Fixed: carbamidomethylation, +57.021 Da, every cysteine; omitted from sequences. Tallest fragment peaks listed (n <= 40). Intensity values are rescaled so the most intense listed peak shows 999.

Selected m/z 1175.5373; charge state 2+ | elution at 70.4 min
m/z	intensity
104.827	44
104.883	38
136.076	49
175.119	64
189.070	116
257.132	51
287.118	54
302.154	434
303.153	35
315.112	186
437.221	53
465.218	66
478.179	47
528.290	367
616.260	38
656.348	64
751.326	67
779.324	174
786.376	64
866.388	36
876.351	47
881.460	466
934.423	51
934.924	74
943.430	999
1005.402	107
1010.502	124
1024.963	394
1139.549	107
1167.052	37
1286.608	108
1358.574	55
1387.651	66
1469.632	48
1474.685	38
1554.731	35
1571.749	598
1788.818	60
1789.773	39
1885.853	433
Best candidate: GMIYPGCPSTFEEPQQPQQR
Estimated confidence: 99%
Elemental formula: C101H152N28O33S2 | Share of listed intensity explained: 89% | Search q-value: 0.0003 | Observed mass: 2349.060 Da | Termini: one end was not made by the enzyme
Peak annotations: 136.076 (immonium Y); 175.119 (y1); 189.070 (b2); 302.154 (b3); 315.112 (PGC internal); 437.221 (a4); 465.218 (b4); 478.179 (YPGC internal); 528.290 (y4); 656.348 (y5); 751.326 (a7); 779.324 (b7); 786.376 (y13^2); 866.388 (y14^2); 881.460 (y7); 934.423 (y16-H2O^2); 934.924 (y16-NH3^2); 943.430 (y16^2); 1010.502 (y8); 1024.963 (y17^2); 1139.549 (y9); 1286.608 (y10); 1387.651 (y11); 1474.685 (y12); 1554.731 (y13-NH3); 1571.749 (y13); 1885.853 (y16)

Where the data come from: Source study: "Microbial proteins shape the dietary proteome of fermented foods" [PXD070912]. Conditions of this sample: material: tempeh; extract: SDS lysate, S-Trap tryptic peptides. Protein digestion was performed with trypsin. Acquisition details: instrument Orbitrap Exploris 480, fragmentation HCD.